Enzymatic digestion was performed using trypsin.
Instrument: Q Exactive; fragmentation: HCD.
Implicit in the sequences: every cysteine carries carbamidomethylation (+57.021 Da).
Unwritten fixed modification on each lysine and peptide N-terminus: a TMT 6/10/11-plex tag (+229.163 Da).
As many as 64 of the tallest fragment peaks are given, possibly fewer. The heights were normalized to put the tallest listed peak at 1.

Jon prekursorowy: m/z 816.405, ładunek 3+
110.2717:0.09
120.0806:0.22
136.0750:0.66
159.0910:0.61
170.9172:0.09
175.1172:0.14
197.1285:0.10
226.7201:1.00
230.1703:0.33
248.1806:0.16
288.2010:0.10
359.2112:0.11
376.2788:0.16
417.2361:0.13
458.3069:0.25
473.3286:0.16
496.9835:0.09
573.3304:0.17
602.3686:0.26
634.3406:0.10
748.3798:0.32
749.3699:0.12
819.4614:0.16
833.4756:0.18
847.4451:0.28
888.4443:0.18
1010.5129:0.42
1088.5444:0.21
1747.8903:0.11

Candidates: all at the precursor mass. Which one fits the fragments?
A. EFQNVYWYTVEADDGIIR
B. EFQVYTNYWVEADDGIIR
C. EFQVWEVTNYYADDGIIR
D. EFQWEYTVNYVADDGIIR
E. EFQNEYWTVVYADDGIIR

EFQNVYWYTVEADDGIIR, labeled A.

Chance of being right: 0.99
Assigned peaks:
mz,ion
175.12,y1
288.20,y2
458.31,y4
573.33,y5
888.44,y8
1088.54,y10
359.21,b1
634.34,b3
748.38,b4
847.45,b5
1010.51,b6
819.46,a5
120.08,immonium F
136.08,immonium Y
159.09,immonium W
230.17,whole tag